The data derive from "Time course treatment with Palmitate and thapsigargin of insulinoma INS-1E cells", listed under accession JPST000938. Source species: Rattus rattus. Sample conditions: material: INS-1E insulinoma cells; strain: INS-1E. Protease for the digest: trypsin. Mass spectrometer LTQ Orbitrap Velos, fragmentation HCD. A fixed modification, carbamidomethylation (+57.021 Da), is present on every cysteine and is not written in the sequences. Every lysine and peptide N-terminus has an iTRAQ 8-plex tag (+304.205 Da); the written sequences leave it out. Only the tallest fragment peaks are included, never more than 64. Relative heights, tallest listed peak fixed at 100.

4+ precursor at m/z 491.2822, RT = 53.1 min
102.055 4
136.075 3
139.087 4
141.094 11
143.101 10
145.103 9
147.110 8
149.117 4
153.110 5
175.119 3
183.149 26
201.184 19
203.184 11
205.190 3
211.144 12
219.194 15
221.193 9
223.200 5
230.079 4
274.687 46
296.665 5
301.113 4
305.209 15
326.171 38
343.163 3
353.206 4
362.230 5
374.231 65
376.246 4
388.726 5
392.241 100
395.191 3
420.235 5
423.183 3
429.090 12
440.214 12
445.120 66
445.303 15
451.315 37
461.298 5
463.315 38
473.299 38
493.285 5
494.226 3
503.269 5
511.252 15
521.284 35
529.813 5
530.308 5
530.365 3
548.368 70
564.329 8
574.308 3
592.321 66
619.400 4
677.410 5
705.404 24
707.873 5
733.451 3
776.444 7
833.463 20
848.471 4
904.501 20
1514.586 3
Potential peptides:
1. SEALAGAPLDNAPK: 0.99
Precursor error: -2.4 ppm
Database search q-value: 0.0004
Measured neutral mass: 1961.100 Da
Order not fixed by the main ion series: P8-L9
Interpreted peaks:
b1 392.24
y2 548.37
b3 592.32
y2++ 274.69
int. PLD 326.17
y1 451.32
b2 521.28
int. PL-CO 183.15
b4 705.40
b6 833.46
b7 904.50
int. PLDNA 511.25
cleaved tag 305.21
int. PL 211.14
int. PLDN 440.21
a3 564.33
b5 776.44
a4 677.41
y7++ iso1 530.31
b2-H2O 503.27
y7++ 529.81
a2 493.29
immonium E 102.06
y5 848.47
y3 619.40
int. DN 230.08
int. DNA 301.11
b3-H2O 574.31
y4 733.45
int. LDN 343.16
y2-H2O 530.37